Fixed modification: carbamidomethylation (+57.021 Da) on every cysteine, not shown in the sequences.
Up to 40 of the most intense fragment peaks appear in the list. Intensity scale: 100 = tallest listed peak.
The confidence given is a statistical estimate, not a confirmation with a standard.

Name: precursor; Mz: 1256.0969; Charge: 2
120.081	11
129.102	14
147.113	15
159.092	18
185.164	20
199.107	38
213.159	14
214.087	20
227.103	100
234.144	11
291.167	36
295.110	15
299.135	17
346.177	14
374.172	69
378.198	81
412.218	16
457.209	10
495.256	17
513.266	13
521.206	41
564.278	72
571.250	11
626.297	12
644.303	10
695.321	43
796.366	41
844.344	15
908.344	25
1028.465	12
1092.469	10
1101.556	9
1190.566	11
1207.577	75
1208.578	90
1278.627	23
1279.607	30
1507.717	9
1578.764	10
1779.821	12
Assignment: VLPEFM(ox)GGSADLAPSNLTMWSGSK
ID confidence: highly likely
Chemical formula: C110H171N27O36S2 | Monoisotopic mass: 2510.1821 Da | Mass error: -1.2 ppm | Share of listed intensity explained: 80% | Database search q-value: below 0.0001 | Protein: Transketolase (tktA, B4EUH6) | Taxon: Proteus mirabilis | Stretches of unproven order: V1-L2, P3-A13, P14-L17
Matched peaks:
ion	m/z
int(PE)	227.103
y11+ isotope	1208.578
y4+	378.198
y11+	1207.577
y5+	564.278
int(PEF)	374.172
y6+	695.321
int(PEFM(ox))	521.206
y7+	796.366
int(PE-CO)	199.107
y3+	291.167
a2+	185.164
Imm-W	159.092
int(PSN)	299.135
int(PSNL)	412.218
int(FM(ox))	295.110
y1+	147.113
int(LTM)	346.177
y1-H2O+	129.102
b2+	213.159
int(PSNLT)	513.266
y20-NH3++	1028.465
Imm-F	120.081
y2+	234.144
int(PSNLTM)	644.303

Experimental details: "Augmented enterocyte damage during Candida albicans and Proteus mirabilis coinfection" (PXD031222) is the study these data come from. The study covers Candida albicans and Proteus mirabilis HI4320. The sample: strain: HI4320; medium: KBM cell culture medium; treatment: none (unconditioned medium); time: 5 h. Protease used: trypsin. Spectra were acquired on Q Exactive HF.